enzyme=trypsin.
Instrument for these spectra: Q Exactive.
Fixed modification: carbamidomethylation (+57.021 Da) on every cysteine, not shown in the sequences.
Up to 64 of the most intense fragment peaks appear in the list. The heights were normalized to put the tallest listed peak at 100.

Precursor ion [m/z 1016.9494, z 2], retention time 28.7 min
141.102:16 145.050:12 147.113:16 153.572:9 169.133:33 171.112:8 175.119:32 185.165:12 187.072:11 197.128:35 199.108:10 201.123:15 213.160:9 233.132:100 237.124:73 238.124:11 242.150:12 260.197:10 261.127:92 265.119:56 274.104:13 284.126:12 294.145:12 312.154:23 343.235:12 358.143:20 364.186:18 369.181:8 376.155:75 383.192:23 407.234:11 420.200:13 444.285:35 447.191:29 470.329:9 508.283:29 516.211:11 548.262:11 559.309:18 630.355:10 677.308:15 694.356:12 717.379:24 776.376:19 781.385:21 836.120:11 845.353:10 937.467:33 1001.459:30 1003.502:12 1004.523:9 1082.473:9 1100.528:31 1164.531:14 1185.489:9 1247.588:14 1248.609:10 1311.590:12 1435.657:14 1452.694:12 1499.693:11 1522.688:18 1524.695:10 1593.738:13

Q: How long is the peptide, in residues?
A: A total of 18 residues.

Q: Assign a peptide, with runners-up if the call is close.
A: M[Oxidation]LDASSTFYGYSADTM[Oxidation]LK, probability 99%

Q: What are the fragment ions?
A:
- y1, 147.113
- b2-CH4SO, 197.128
- a2, 233.132
- y2, 260.197
- b2, 261.127
- internal DAS, 274.104
- b3-CH4SO, 312.154
- y3-CH4SO, 343.235
- b3-H2O, 358.143
- b3, 376.155
- b4-CH4SO, 383.192
- y3, 407.234
- y4-CH4SO, 444.285
- b4, 447.191
- y4, 508.283
- b5-H2O, 516.211
- y5-CH4SO, 559.309
- y6-NH3, 677.308
- y6, 694.356
- y7-CH4SO, 717.379
- y7, 781.385
- y9-CH4SO, 937.467
- y9, 1001.459
- y10-CH4SO, 1100.528
- y10, 1164.531
- y11, 1311.590
- y13, 1499.693
- y15-CH4SO, 1593.738
Further peaks fit a co-eluting peptide: TYVLQTSQNPYRVNPEGKYDQEYTNANIVEQGMGR, 4+, precursor 1016.49. Ions: y1 175.119, b2 265.119, b3 364.186, y4 420.200, y5 548.262, y7 776.376, y9 1003.502, y13 1452.694